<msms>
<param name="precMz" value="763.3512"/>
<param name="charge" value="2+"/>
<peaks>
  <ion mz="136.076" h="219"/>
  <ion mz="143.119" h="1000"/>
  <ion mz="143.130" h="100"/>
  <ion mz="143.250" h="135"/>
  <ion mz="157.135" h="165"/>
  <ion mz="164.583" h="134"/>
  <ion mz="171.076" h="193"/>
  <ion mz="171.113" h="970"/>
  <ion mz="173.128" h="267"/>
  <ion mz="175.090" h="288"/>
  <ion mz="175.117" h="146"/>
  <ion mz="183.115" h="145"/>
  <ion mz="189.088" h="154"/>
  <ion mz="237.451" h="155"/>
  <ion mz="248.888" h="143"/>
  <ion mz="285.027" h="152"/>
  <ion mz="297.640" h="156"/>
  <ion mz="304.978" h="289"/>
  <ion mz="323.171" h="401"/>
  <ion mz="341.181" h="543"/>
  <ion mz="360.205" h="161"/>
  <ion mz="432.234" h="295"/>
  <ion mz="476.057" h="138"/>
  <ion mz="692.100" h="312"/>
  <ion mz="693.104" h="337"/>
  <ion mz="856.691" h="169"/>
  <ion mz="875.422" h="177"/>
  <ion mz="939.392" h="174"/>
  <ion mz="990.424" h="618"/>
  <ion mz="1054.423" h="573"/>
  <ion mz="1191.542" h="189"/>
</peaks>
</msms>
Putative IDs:
1. AVTSIDGM[Oxidation]TSDWAR, probable
Chemical formula: C63H100N18O24S; Calculated mass: 1524.6879 Da; Precursor error: -0.0 ppm; Cleavages seen: 5 of 13; Protein: GMP synthase [glutamine-hydrolyzing] (guaA, P29727); Protein positions: 462-475; Protein's organism: Bacillus subtilis; Observed mass: 1524.688 Da; Order not fixed by the main ion series: A1-V2, T3-I5, G7-D11, W12-A13
Matched peaks:
143.119	a2
171.113	b2
990.424	y9-CH4SO
1054.423	y9
341.181	b4-H2O
432.234	y3
171.076	internal TS-H2O
939.392	y8
189.088	internal TS
175.117	y1

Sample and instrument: The sample material stems from Bacillus subtilis subsp. subtilis str. 168. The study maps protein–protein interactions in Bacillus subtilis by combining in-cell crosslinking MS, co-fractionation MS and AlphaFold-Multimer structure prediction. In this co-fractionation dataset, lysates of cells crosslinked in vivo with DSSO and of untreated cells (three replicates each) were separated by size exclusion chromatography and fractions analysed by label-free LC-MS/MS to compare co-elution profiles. Enzyme: trypsin. Analysis was carried out on Q Exactive.